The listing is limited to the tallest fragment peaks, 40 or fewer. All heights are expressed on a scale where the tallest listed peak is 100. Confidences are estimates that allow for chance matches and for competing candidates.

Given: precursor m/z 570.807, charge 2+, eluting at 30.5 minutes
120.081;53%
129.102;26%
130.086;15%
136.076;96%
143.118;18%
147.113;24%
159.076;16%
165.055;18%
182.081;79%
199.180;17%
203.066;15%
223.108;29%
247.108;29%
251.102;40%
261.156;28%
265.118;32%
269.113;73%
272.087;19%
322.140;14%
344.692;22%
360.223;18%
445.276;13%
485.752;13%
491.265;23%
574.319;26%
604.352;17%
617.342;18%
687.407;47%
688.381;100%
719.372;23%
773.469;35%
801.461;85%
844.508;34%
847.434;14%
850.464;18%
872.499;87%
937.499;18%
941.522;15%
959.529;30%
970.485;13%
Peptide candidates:
1. RPYTVAIASY | 99%
Mods: none
Chemical formula: C53H81N13O15
Calculated mass: 1139.5975 Da
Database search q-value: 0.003
Neutral mass: 1139.599 Da
Peptide ends: one end was not made by the enzyme
Residues whose order the peaks leave open: R1-V5
Ion assignments: 136.076 (immonium Y), 159.076 (int. AS), 182.081 (y(1)), 247.108 (int. YT-H2O), 251.102 (y(2)-H2O), 265.118 (int. YT), 269.113 (y(2)), 322.140 (y(3)-H2O), 344.692 (b(6)^2), 617.342 (b(5)), 688.381 (b(6)), 773.469 (a(7)), 801.461 (b(7)), 844.508 (a(8)), 872.499 (b(8)), 941.522 (b(9)-H2O), 959.529 (b(9))

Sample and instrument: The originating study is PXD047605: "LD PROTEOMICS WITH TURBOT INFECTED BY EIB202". The material is from Scophthalmus maximus. Recorded for this sample: material: liver lipid droplets; time: 48 hours post-injection; treatment: PBS injection (control). The proteins underwent trypsin digestion. Note that the data were acquired on Q Exactive HF with HCD fragmentation.